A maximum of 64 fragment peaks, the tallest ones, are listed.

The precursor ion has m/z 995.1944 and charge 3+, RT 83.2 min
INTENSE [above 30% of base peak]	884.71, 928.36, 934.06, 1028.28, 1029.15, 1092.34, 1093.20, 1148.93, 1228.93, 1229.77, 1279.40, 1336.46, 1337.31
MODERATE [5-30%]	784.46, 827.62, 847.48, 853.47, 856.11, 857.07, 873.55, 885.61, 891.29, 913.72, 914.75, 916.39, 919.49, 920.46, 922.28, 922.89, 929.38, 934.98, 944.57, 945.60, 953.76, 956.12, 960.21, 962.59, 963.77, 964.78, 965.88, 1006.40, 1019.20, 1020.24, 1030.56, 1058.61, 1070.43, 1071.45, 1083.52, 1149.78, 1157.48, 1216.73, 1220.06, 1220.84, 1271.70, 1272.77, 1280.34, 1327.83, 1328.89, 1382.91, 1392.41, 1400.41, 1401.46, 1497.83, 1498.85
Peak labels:
y15++ 827.62
y23+++ 853.47
y16++ 856.11
y8 873.55
y17++ 884.71
y24+++ 891.29
y25+++ 934.06
y9 944.57
y9 13C 945.60
b17++ 963.77
y19-H2O++ 1019.20
y19++ 1028.28
b9 1030.56
y10 1058.61
y20++ 1092.34
y21++ 1148.93
y11 1157.48
b10 1216.73
y22++ 1228.93
y12 1271.70
y12 13C 1272.77
y23++ 1279.40
y24++ 1336.46
y25++ 1400.41
y14 1497.83
y14 13C 1498.85
Candidate sequences:
* ALQNTC[+57.0215]LKTWGGRPENVNAAQTTLLAR - 99%
Modified residues: carbamidomethylation on C6
Formula: C127H211N41O40S
Calculated monoisotopic mass: 2982.5458 Da
Bonds covered: 17 of 26
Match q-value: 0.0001
Taxon: Arabidopsis thaliana
Neutral mass: 2982.561 Da

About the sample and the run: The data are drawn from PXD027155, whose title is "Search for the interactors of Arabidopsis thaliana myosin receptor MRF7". The material is from Arabidopsis thaliana. Digest: trypsin. Mass spectrometer LTQ Orbitrap Velos, fragmentation CID. Fragment tolerance: 0.5 m/z.